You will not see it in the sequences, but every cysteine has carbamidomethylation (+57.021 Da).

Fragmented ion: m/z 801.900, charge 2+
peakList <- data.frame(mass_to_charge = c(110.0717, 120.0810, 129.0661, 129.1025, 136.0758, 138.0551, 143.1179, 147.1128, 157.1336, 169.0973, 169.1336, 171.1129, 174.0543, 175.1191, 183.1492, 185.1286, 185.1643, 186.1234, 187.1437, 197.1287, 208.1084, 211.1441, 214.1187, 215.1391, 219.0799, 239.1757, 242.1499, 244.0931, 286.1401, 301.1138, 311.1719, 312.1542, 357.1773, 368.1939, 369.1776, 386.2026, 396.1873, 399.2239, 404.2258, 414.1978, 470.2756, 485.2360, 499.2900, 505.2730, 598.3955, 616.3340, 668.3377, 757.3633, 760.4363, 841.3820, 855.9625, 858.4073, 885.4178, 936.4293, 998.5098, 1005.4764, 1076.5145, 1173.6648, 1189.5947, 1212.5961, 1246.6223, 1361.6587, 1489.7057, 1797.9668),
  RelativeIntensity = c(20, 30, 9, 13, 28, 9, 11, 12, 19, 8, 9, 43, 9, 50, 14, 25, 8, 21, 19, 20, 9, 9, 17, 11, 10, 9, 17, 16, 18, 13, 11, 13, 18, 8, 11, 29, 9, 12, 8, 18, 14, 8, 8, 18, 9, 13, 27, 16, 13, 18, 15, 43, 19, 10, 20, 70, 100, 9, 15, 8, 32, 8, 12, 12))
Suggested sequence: IGADGLAFW(kyn)YTTQR, 90%
Matched intensity: 61% | Backbone bonds with an ion: 12 of 13 | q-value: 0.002 | Stretches of unproven order: T12-Q13
Matched peaks: y1 175.1191, y3 404.2258, y4 505.2730, y5 668.3377, y6 858.4073, y7 1005.4764, y8 1076.5145, y9 1189.5947, y10 1246.6223, y11 1361.6587, y13 1489.7057, b2 171.1129, b3 242.1499, b4 357.1773, b5 414.1978, y6-NH3 841.3820, b5-H2O 396.1873, a2 143.1179, a5 386.2026, int. GA 129.0661, int. LA-CO 157.1336, int. LA 185.1286, int. GAD 244.0931, int. DGL 286.1401, int. GADG 301.1138, imm(F) 120.0810, imm(Y) 136.0758

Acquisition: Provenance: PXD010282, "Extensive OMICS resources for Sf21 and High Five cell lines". Organisms in this study: Spodoptera frugiperda and Trichoplusia ni. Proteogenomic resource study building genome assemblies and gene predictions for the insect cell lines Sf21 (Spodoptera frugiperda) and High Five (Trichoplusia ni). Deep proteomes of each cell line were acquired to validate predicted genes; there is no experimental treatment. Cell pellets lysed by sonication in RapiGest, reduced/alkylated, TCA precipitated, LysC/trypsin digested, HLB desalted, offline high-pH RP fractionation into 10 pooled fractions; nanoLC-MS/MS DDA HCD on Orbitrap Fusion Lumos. Recorded for this sample: strain: Sf21; material: cells; extract: tryptic peptides, high pH reversed-phase prefractionated; method: MaxQuant Andromeda peak list, HCD FTMS. The digest was prepared with trypsin. These are deconvoluted peaks, so an ion of higher charge, the precursor included, can appear at its 1+ m/z.